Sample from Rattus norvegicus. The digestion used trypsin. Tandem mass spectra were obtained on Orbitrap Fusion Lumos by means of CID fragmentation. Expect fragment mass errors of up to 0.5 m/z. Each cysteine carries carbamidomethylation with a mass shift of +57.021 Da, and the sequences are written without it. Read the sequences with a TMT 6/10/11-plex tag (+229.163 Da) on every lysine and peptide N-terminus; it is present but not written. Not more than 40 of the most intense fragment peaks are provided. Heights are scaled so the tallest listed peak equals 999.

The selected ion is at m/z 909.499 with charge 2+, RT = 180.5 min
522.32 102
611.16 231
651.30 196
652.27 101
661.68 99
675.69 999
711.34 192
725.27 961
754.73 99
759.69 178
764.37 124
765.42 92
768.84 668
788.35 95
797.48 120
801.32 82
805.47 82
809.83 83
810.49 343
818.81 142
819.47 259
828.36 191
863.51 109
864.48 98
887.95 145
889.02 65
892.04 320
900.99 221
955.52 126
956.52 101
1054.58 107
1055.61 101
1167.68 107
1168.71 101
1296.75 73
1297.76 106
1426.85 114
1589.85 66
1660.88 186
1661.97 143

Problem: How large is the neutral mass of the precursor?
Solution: Take the m/z, subtract 1.00728, multiply what remains by 2, and you get 1816.983 Da.

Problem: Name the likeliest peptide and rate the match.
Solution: YEEIVKEVSTY
P(correct): 0.99

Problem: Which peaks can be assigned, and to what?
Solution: [(522.32, "b2"), (651.30, "b3"), (652.27, "b3 isotope"), (675.69, "b7 2+"), (725.27, "b8 2+"), (764.37, "b4"), (768.84, "b9 2+"), (863.51, "b5"), (955.52, "y6"), (1054.58, "y7"), (1167.68, "y8"), (1296.75, "y9")]